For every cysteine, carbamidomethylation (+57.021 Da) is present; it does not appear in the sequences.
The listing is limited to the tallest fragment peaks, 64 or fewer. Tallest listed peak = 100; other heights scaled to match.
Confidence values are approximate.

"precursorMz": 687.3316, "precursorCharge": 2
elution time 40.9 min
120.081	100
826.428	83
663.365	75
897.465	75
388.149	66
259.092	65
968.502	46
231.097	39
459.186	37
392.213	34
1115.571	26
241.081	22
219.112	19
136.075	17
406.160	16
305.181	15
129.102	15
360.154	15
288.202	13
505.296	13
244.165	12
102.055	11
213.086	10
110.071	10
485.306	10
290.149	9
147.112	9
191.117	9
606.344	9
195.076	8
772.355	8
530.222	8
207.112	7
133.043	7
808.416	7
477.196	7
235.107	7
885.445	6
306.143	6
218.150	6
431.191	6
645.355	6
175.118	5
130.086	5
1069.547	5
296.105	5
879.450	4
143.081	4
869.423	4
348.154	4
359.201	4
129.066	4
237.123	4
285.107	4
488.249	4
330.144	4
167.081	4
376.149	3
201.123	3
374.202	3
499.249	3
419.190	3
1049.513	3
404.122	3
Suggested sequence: EEFAAYGTISSAK (confidence 0.99)
Modified residues: none
Monoisotopic mass: 1372.6511 Da
Error: -1.8 ppm
From protein: Polyadenylate-binding protein (LOC116287372, A0A6P8H2S9)
Protein positions: 314-326
Precursor neutral mass: 1372.649 Da
Ions assigned:
m/z 147.112: y1
m/z 218.150: y2
m/z 305.181: y3
m/z 392.213: y4
m/z 505.296: y5
m/z 606.344: y6
m/z 663.365: y7
m/z 826.428: y8
m/z 897.465: y9
m/z 968.502: y10
m/z 1115.571: y11
m/z 259.092: b2
m/z 406.160: b3
m/z 477.196: b4
m/z 129.102: y1-H2O
m/z 130.086: y1-NH3
m/z 201.123: y2-NH3
m/z 374.202: y4-H2O
m/z 645.355: y7-H2O
m/z 808.416: y8-H2O
m/z 879.450: y9-H2O
m/z 241.081: b2-H2O
m/z 388.149: b3-H2O
m/z 459.186: b4-H2O
m/z 530.222: b5-H2O
m/z 102.055: a1
m/z 231.097: a2
m/z 143.081: AA internal
m/z 191.117: FA-CO internal
m/z 207.112: AY-CO internal
m/z 219.112: FA internal
m/z 235.107: AY internal
m/z 290.149: FAA internal
m/z 306.143: AAY internal
m/z 330.144: EFA-H2O internal
m/z 348.154: EFA internal
m/z 419.190: EFAA internal
m/z 120.081: imm F
m/z 136.075: imm Y

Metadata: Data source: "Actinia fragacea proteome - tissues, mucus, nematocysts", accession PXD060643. The biological material was derived from Actinia fragacea. Conditions of this sample: material: nematocysts; extract: SDT buffer protein extract, trypsin digest. Peptides were produced with trypsin as the protease. The instrument was Q Exactive HF.